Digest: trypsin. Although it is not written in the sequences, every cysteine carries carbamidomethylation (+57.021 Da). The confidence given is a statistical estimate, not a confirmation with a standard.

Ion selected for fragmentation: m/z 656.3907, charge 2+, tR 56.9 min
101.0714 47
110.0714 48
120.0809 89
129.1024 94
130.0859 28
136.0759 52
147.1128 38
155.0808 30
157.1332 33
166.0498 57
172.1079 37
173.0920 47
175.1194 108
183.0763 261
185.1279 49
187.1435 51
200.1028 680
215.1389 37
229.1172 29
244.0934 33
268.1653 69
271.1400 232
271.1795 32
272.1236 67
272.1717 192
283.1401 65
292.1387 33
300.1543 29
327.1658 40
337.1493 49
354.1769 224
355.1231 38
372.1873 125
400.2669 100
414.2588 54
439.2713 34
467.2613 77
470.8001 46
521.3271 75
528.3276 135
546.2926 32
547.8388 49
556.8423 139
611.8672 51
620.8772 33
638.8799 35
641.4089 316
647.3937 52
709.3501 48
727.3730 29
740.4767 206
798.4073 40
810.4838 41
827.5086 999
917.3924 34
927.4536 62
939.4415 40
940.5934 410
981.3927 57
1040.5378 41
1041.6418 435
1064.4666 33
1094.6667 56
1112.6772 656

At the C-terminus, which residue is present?
Arginine, i.e. R.

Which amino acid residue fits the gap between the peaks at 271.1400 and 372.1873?
The gap is 101.0473, which matches threonine (T), residue mass 101.0477.

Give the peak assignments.
175.1194 -> y1, 272.1717 -> y2, 400.2669 -> y3, 528.3276 -> y4, 641.4089 -> y5, 740.4767 -> y6, 827.5086 -> y7, 414.2588 -> y7^2, 940.5934 -> y8, 470.8001 -> y8^2, 1041.6418 -> y9, 521.3271 -> y9^2, 1112.6772 -> y10, 556.8423 -> y10^2, 620.8772 -> y11^2, 200.1028 -> b2, 271.1400 -> b3, 372.1873 -> b4, 810.4838 -> y7-NH3, 1094.6667 -> y10-H2O, 547.8388 -> y10-H2O^2, 611.8672 -> y11-H2O^2, 183.0763 -> b2-NH3, 354.1769 -> b4-H2O, 467.2613 -> b5-H2O, 172.1079 -> a2, 155.0808 -> internal AT-H2O, 173.0920 -> internal AT, 187.1435 -> internal TI-CO, 215.1389 -> internal TI, 101.0714 -> Imm-Q

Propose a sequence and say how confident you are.
1. AQATISVLQKPR (secure)